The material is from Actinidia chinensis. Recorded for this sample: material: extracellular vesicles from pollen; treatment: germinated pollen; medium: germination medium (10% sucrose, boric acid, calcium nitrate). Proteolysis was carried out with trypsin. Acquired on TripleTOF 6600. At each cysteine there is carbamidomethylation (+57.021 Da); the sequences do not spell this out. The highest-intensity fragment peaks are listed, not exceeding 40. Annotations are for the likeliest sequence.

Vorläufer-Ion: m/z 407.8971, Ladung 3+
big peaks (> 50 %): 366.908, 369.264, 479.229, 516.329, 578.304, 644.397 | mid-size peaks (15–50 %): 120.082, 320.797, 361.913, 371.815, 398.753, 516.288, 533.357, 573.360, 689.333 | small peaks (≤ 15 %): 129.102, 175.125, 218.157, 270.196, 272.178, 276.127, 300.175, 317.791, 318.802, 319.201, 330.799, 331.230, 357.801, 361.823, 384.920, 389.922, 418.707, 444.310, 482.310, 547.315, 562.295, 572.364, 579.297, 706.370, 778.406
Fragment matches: 319.201 y3, 479.229 y4, 578.304 y5, 706.370 y6, 270.196 b2, 369.264 b3, 516.329 b4, 644.397 b5, 129.102 y1-H2O, 689.333 y6-NH3, 418.707 y7-NH3++, 120.082 Imm-F
Ranking:
  RLVFQVCTAK (confidence 99%)
Modifications: only the fixed ones
Chemical formula: C54H92N16O14S
Error: -0.4 ppm
Explained intensity: 51%
Bonds covered: 6 of 9
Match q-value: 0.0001
Neutral mass: 1220.669 Da
Stretches of unproven order: R1-L2, T8-K10